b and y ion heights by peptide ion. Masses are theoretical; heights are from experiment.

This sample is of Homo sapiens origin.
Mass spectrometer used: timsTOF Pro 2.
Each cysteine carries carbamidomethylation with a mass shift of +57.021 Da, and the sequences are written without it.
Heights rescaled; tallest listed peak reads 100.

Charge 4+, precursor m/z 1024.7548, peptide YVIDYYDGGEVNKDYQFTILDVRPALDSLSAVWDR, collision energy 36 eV
263.139	100 = b2
376.223	77 = b3
476.225	26 = y3
491.250	55 = b4
575.294	51 = y4
646.331	27 = y5
654.313	14 = b5
733.363	57 = y6
792.928	30 = y14^2+
850.442	31 = y15^2+
906.984	52 = y16^2+
961.926	65 = b16^2+
963.526	56 = y17^2+
1014.050	36 = y18^2+
1035.460	60 = b17^2+
1087.584	43 = y19^2+
1151.613	18 = y20^2+
1199.068	13 = b20^2+
1256.581	87 = b21^2+
1290.658	52 = y22^2+
1354.706	30 = y23^2+

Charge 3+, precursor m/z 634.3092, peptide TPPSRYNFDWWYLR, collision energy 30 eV
451.266	100 = y3
543.264	9 = y7^2+
637.346	49 = y4
851.910	21 = y12^2+
938.452	21 = y6

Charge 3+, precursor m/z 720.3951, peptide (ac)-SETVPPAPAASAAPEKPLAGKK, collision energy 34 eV
360.140	49 = b3
484.300	9 = y9^2+
613.403	39 = y6
850.988	100 = y18^2+
967.594	19 = y9
1196.700	18 = y12

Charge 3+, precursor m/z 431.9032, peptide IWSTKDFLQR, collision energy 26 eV
300.171	14 = b2
303.178	14 = y2
403.730	16 = y6^2+
416.262	14 = y3
454.253	35 = y7^2+
497.769	30 = y8^2+
560.295	27 = b9^2+
563.330	43 = y4
678.357	100 = y5
731.372	23 = b6
806.452	51 = y6
907.500	14 = y7
994.532	15 = y8

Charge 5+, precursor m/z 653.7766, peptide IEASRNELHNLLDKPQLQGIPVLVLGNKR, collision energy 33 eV
294.185	43 = y5^2+
474.278	31 = y4
498.322	11 = y9^2+
525.770	55 = b9^2+
582.791	52 = b10^2+
587.362	100 = y5
639.333	35 = b11^2+
671.347	20 = b6
686.431	50 = y6
753.389	37 = b13^2+
800.390	39 = b7
817.436	24 = b14^2+
898.583	39 = y8
913.474	47 = b8
995.636	9 = y9
1050.533	29 = b9
1135.616	37 = b20^2+

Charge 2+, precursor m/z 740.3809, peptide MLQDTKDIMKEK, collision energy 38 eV
245.132	25 = b2
276.155	54 = y2
373.190	98 = b3
404.250	100 = y3
488.217	79 = b4
535.291	94 = y4
589.265	73 = b5
648.375	46 = y5
717.360	79 = b6
763.402	58 = y6
832.387	50 = b7
891.497	46 = y7
992.544	42 = y8
1076.511	46 = b9
1107.571	23 = y9
1204.606	21 = b10